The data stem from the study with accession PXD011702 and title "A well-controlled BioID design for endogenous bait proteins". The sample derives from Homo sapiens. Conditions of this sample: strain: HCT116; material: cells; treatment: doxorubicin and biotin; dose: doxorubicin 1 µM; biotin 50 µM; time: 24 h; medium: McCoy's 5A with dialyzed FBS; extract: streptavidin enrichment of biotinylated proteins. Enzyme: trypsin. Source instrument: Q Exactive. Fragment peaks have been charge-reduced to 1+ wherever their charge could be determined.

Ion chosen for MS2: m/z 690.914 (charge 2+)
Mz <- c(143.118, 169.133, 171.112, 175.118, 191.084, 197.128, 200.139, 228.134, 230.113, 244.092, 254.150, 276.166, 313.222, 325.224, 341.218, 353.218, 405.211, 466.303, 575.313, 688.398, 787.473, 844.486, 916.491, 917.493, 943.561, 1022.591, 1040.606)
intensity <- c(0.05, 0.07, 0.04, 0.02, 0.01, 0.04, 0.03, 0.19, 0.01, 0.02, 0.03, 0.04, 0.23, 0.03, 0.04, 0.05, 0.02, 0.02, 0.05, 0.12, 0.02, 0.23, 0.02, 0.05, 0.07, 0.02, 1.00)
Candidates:
1) LGGIPVGVIAVETR, 99%
Chemical formula: C62H109N17O18
Calculated mass: 1379.8136 Da
Explained intensity: 95%
Cleavages seen: 11 of 13
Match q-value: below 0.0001
Protein's organism: Homo sapiens
Fragment matches: 143.118 = a2 | 169.133 = int(PV-CO) | 171.112 = b2 | 175.118 = y1 | 197.128 = int(PV) | 200.139 = a3 | 228.134 = b3 | 254.150 = int(PVG) | 276.166 = y2 | 313.222 = a4 | 341.218 = b4 | 353.218 = int(PVGV) | 405.211 = y3 | 466.303 = int(PVGVI) | 575.313 = y5 | 688.398 = y6 | 787.473 = y7 | 844.486 = y8 | 943.561 = y9 | 1022.591 = y10-H2O | 1040.606 = y10